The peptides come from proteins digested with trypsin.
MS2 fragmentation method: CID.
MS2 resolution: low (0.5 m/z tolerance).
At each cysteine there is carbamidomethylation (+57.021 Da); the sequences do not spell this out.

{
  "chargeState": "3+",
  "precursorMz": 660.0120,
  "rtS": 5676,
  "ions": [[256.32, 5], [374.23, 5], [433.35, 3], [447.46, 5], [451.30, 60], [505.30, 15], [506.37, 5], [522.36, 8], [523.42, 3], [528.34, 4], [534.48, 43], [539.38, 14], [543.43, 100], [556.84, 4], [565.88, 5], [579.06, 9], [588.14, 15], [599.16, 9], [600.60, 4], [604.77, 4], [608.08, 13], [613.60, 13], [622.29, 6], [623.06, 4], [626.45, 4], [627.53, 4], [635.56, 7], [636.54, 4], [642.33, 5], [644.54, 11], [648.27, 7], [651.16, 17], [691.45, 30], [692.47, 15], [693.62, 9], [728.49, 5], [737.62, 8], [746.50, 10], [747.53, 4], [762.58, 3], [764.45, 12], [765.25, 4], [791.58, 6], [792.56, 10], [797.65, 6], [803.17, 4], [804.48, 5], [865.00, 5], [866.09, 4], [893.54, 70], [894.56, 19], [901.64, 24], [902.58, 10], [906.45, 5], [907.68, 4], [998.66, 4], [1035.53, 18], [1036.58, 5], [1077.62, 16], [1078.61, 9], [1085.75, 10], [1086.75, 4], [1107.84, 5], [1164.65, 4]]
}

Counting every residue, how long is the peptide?
Peptide length = 17 residues.

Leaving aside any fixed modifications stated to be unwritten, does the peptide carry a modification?
No reportable modification.

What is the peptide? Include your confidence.
VVHDVTIEPSPIWMQAR
Confidence in the match: very strong

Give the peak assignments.
374.23 (y3+); 505.30 (y4+); 691.45 (y5+); 804.48 (y6+); 901.64 (y7+); 1085.75 (y9+); 543.43 (y9++); 608.08 (y10++); 451.30 (b4+); 893.54 (b8+); 447.46 (b8++); 1077.62 (b10+); 539.38 (b10++); 588.14 (b11++); 644.54 (b12++); 737.62 (b13++); 803.17 (b14++); 534.48 (y9-H2O++); 433.35 (b4-H2O+); 746.50 (b7-H2O+); 579.06 (b11-H2O++); 728.49 (b13-H2O++); 522.36 (a5+); 764.45 (b7+ or y13++); 506.37 (y4+ M+1); 692.47 (y5+ M+1); 747.53 (b7-H2O+ M+1); 894.56 (b8+ M+1); 1078.61 (b10+ M+1); 1086.75 (y9+ M+1)